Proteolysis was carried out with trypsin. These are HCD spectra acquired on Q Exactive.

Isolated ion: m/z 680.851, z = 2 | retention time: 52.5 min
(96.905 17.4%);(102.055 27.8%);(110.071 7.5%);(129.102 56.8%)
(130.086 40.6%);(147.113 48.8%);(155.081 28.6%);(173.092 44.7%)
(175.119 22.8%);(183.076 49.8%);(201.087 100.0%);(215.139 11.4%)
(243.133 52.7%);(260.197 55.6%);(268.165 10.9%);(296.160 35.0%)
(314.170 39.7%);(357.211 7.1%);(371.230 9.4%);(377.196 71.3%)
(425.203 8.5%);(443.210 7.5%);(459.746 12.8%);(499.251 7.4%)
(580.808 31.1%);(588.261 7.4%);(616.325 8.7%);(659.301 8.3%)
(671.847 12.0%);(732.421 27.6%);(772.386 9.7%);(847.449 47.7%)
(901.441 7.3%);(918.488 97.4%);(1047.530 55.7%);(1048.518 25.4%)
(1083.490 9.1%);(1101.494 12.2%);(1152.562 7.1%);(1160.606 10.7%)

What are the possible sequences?
EALEADTNKEIK
Reliability: firm
Next best: none close

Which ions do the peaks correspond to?
201.087 -> b2, 918.488 -> y8, 129.102 -> y1-H2O, 1047.530 -> y9, 260.197 -> y2, 243.133 -> internal-LE, 183.076 -> b2-H2O, 147.113 -> y1, 847.449 -> y7, 173.092 -> a2, 130.086 -> y1-NH3, 314.170 -> b3, 296.160 -> b3-H2O, 580.808 -> y10++, 102.055 -> a1, 732.421 -> y6, 459.746 -> y8++, 1101.494 -> b10, 671.847 -> p-H2O++, 215.139 -> internal-LE-CO, 1160.606 -> y10, 371.230 -> y3-H2O, 1083.490 -> b10-H2O, 616.325 -> y11++, 425.203 -> b4-H2O, 443.210 -> b4